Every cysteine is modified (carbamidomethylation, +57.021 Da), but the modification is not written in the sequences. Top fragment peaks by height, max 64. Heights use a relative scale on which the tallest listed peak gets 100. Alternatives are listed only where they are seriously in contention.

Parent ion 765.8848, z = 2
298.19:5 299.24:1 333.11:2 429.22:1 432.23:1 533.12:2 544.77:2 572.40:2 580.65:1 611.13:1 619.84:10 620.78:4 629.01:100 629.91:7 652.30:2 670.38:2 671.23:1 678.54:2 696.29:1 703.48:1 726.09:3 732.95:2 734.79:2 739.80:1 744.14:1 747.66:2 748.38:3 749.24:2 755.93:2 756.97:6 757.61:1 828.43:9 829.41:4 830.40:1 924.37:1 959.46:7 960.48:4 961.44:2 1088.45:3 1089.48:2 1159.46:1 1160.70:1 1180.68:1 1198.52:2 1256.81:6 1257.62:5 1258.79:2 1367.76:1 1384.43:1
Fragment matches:
y3 +SVK 333.11
y5 +TV 533.12
y8 +GTH 828.43
y9 +M 959.46
y10 +E 1088.45
y10(2+) 544.77
y12 +PA 1256.81
y12(2+) 629.01
y13(2+) +V 678.54
b5 572.40
y6-H2O 652.30
y12-H2O(2+) 619.84
precursor-H2O(2+) 756.97
y8 iso1 829.41
y9 iso1 960.48
y10 iso1 1089.48
Best hit: [+27.9949]-FVPAEMGTHTVSVK - 90%
Modified residues: formylation on the N-terminus | Formula: C68H107N17O21S | Monoisotopic mass: 1529.7548 Da | Precursor mass error: +0.2 ppm | From protein: Filamin-A (FLNA, P21333) | Observed mass: 1529.755 Da | Order not shown by the fragments: P3-A4, G7-H9, T10-V11, S12-K14

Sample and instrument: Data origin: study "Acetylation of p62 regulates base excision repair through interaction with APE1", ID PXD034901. The sample comes from Homo sapiens. The study examines how acetylation of the autophagy adaptor p62 supports base excision repair through interaction with APE1. Proteins interacting with Flag-tagged acetylation-mimic p62 (K264Q) were purified from human cells and identified by LC-MS/MS. The sample: material: cells; genotype: Flag-p62 K264Q (acetylation-mimic) expression; treatment: pull-down bait Flag-p62-K264Q; extract: Flag-M2 affinity purification. Cleaved with trypsin. The fragmentation method was CID, and the measurements were made on LTQ Orbitrap Elite. Fragment masses are of low resolution, good to about 0.5 m/z.